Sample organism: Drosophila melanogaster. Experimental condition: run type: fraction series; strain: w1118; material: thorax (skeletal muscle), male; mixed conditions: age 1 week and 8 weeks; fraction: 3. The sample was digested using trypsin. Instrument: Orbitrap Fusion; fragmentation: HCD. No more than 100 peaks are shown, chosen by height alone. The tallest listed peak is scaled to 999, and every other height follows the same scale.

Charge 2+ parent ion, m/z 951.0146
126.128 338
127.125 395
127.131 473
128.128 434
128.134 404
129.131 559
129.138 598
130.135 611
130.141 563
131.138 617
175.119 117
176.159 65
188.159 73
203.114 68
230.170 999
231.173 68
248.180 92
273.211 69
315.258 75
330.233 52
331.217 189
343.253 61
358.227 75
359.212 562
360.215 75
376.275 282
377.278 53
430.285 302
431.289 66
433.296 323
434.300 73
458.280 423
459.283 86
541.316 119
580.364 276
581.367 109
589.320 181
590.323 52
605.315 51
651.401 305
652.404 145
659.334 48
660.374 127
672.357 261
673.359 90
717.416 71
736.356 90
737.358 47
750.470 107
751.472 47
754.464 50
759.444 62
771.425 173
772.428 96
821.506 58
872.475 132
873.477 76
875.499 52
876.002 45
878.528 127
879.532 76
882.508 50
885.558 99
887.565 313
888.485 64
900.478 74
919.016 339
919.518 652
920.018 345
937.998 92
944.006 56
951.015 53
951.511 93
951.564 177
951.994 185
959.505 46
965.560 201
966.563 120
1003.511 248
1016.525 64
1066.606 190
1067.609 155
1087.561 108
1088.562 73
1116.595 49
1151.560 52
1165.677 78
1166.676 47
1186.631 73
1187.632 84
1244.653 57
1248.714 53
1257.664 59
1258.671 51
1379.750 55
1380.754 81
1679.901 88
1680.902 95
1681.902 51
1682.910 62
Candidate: (+229.16)-EVM(+15.99)MVTSGAVAFGK(+229.16)
ID confidence: uncertain
Also possible: (+229.16)-EVMM(+15.99)VTSGAVAFGK(+229.16), uncertain
The site of the modification is ambiguous.
Protein match: Delta-1-pyrroline-5-carboxylate synthase (P5CS, Q9VNW6)
Precursor neutral mass: 1900.015 Da
Interpreted peaks under the best match: reporter (126.128), reporter (127.125), reporter (127.131), reporter (128.128), reporter (128.134), reporter (129.131), reporter (129.138), reporter (130.135), reporter (130.141), reporter (131.138), tag ion (230.170), tag ion iso1 (231.173), a1 (331.217), b1 (359.212), b1 iso1 (360.215), y1 (376.275), y1 iso1 (377.278), a2 (430.285), a2 iso1 (431.289), y2 (433.296), y2 iso1 (434.300), b2 (458.280), b2 iso1 (459.283), b3-CH4SO (541.316), y3 (580.364), y3 iso1 (581.367), b3 (605.315), y4 (651.401), y4 iso1 (652.404), b4-CH4SO (672.357), b4-CH4SO iso1 (673.359), b4 (736.356), b4 iso1 (737.358), y5 (750.470), y5 iso1 (751.472), b5-CH4SO (771.425), b5-CH4SO iso1 (772.428), y6 (821.506), b6-CH4SO (872.475), b6-CH4SO iso1 (873.477), y7 (878.528), y7 iso1 (879.532), parent-CH4SO^2+ (919.016), parent-CH4SO^2+ iso1 (919.518), parent-CH4SO^2+ iso2 (920.018), parent^2+ (951.015), parent^2+ iso1 (951.511), b7-CH4SO (959.505), y8 (965.560), y8 iso1 (966.563), b8-CH4SO (1016.525), y9 (1066.606), y9 iso1 (1067.609), b9-CH4SO (1087.561), b9-CH4SO iso1 (1088.562), b9 (1151.560), y10 (1165.677), y10 iso1 (1166.676), b10-CH4SO (1186.631), b10-CH4SO iso1 (1187.632), b11-CH4SO (1257.664), b11-CH4SO iso1 (1258.671), y12-CH4SO (1379.750), y12-CH4SO iso1 (1380.754)